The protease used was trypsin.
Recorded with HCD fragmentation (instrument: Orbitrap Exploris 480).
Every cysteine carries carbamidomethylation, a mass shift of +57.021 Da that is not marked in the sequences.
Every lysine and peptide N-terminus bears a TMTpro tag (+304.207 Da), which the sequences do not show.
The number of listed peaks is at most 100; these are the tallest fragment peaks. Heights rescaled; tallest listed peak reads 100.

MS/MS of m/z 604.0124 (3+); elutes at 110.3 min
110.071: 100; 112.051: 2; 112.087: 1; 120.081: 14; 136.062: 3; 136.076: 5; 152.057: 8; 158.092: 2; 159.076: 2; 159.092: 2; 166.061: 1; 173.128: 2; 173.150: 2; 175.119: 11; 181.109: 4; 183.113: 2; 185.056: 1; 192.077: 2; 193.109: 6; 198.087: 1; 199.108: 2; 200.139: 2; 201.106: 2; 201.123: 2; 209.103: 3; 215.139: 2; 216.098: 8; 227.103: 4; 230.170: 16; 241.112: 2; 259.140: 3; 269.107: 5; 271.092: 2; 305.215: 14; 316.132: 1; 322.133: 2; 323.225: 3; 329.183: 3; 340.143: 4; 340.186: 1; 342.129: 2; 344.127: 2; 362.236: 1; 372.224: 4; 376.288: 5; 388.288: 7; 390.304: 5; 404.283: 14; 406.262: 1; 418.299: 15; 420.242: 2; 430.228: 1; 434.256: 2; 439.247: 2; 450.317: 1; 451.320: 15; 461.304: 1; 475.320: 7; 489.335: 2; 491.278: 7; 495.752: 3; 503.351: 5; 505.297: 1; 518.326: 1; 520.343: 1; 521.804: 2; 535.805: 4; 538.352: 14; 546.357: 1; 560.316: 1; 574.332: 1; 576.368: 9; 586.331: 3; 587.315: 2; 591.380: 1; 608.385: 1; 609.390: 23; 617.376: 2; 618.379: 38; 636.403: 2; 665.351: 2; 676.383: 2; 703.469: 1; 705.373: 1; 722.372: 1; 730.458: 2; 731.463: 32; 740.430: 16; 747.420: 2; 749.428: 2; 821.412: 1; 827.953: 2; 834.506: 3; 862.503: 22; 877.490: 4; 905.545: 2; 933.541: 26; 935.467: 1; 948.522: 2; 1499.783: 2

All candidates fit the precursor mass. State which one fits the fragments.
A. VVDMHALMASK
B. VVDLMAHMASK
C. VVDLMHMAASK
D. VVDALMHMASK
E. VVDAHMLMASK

B - VVDLMAHMASK. b and y ions matched in the spectrum: 9 for A, 14 for B, 9 for C, 11 for D and 8 for E.

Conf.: 99%
Marked peaks:
| m/z | ion |
|---|---|
| 451.320 | y1 |
| 538.352 | y2 |
| 609.390 | y3 |
| 740.430 | y4 |
| 877.490 | y5 |
| 439.247 | y5 2+ |
| 948.522 | y6 |
| 404.283 | b1 |
| 503.351 | b2 |
| 618.379 | b3 |
| 731.463 | b4 |
| 862.503 | b5 |
| 933.541 | b6 |
| 535.805 | b7 2+ |
| 520.343 | y2-H2O |
| 591.380 | y3-H2O |
| 376.288 | a1 |
| 703.469 | a4 |
| 834.506 | a5 |
| 905.545 | a6 |
| 159.076 | internal AS |
| 181.109 | internal AH-CO |
| 209.103 | internal AH |
| 241.112 | internal HM-CO |
| 269.107 | internal HM |
| 340.143 | internal MAH |
| 110.071 | immonium H |
| 305.215 | tag ion |